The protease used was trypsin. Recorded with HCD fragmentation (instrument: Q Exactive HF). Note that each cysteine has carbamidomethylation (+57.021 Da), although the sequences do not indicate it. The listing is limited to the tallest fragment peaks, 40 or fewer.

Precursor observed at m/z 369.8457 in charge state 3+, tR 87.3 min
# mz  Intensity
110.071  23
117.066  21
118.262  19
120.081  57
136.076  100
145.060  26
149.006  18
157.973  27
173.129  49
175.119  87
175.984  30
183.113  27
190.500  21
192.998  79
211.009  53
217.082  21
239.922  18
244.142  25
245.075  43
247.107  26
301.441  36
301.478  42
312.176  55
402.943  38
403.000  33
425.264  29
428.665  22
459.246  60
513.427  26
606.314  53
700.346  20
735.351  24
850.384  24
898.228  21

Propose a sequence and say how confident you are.
- GSLDEFFHR	0.99

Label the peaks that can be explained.
110.071: Imm-H, 117.066: a_2, 120.081: Imm-F, 145.060: b_2, 175.119: y_1, 312.176: y_2, 459.246: y_3, 606.314: y_4, 735.351: y_5, 850.384: y_6

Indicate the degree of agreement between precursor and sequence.
theoretical_mz=369.8454; error=+0.7 ppm.

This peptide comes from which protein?
Fibrinogen alpha chain (A0A8D1JIP8), residues 571 to 579; the same sequence is also encoded elsewhere (other genes: 16).

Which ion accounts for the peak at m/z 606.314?
Peak m/z 606.314 -> y_4: the last 4 residues (FFHR), charge 1+.